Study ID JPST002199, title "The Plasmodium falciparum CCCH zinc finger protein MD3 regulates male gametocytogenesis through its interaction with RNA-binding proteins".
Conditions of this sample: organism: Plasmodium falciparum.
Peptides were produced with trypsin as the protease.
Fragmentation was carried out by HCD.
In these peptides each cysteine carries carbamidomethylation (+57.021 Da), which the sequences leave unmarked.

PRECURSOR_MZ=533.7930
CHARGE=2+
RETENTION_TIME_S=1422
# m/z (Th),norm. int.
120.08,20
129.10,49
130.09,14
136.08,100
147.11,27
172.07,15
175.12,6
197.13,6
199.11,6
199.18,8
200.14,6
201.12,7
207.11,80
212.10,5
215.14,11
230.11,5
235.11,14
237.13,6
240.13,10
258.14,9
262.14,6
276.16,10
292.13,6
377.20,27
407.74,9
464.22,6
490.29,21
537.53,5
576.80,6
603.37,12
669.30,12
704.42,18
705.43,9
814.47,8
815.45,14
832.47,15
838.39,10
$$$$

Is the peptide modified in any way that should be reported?
None.

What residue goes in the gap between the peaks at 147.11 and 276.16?
Here the gap is 129.05, a match for glutamate (E) with its residue mass of 129.04.

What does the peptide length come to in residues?
The peptide has 9 residues.

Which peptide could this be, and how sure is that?
1. AYQTIITEK [confident]

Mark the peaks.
{"y1": 147.11, "y2": 276.16, "y3": 377.20, "y4": 490.29, "y5": 603.37, "y6": 704.42, "y7": 832.47, "b2": 235.11, "b4": 464.22, "y1-H2O": 129.10, "y1-NH3": 130.09, "y2-H2O": 258.14, "y4-NH3^2+": 237.13, "y7-H2O": 814.47, "y7-NH3": 815.45, "y7-H2O^2+": 407.74, "a2": 207.11, "TI-H2O internal": 197.13, "QT-H2O internal": 212.10, "TI internal": 215.14, "QT internal": 230.11, "YQ internal": 292.13, "immonium Y": 136.08}